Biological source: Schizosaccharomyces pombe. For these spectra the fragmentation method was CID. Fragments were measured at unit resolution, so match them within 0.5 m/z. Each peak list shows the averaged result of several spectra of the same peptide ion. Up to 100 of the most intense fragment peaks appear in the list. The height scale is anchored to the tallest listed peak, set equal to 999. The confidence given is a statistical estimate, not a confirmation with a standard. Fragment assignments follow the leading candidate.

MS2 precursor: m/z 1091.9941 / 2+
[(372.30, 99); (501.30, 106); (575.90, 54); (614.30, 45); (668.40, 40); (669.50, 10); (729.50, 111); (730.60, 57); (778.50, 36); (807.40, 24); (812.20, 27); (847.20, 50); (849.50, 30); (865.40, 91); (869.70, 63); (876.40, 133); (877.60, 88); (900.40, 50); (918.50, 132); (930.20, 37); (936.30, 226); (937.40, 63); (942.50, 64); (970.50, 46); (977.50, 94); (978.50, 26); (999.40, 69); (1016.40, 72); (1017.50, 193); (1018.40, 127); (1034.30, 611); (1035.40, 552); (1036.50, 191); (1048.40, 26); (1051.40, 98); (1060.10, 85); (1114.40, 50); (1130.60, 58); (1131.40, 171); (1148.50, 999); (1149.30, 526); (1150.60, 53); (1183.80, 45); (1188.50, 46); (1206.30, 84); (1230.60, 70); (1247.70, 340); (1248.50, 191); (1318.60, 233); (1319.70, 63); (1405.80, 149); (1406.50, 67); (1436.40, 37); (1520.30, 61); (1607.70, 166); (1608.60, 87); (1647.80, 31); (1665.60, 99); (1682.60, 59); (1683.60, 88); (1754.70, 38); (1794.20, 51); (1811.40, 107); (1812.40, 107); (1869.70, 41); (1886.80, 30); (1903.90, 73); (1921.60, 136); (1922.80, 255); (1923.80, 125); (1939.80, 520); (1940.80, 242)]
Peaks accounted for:
372.30 → y4
501.30 → y5 +E
614.30 → y6 +I
729.50 → y7 +D
876.40 → y8 +M[Oxidation]
977.50 → y9 +T
1034.30 → y10 +G
1148.50 → y11 +N
1247.70 → y12 +V
1318.60 → y13 +A
1405.80 → y14 +S
1607.70 → y16 +SD
1754.70 → y17 +F
942.50 → y18++ +E
778.50 → b7
865.40 → b8 +S
936.30 → b9 +A
1206.30 → b12 +VNG
1682.60 → b16
1939.80 → b19 +EGA
1016.40 → y10-H2O
1130.60 → y11-H2O
1230.60 → y12-NH3
847.20 → b8-H2O
918.50 → b9-H2O
1188.50 → b12-H2O
1436.40 → b14-H2O
1665.60 → b16-NH3
1921.60 → b19-H2O
1922.80 → b19-NH3
1017.50 → b10-H2O or y10-NH3
1131.40 → b11-H2O or y11-NH3
730.60 → y7 isotope
877.60 → y8 isotope
937.40 → b9 isotope
978.50 → y9 isotope
1149.30 → y11 isotope
1248.50 → y12 isotope
1319.70 → y13 isotope
1608.60 → y16 isotope
1923.80 → b19-NH3 isotope
1940.80 → b19 isotope
Leading candidate: GEIEFSDSAVNGTM[Oxidation]DIEGAPK
How sure: almost certain
Molecular formula: C91H143N23O37S
Monoisotopic mass: 2181.9736 Da
Matched intensity: 75%
Backbone bonds with an ion: 15 of 20
From protein: Pre-rRNA-processing protein pno1 (rbp28, O14044)
Residues: 26-46
Protein's organism: Schizosaccharomyces pombe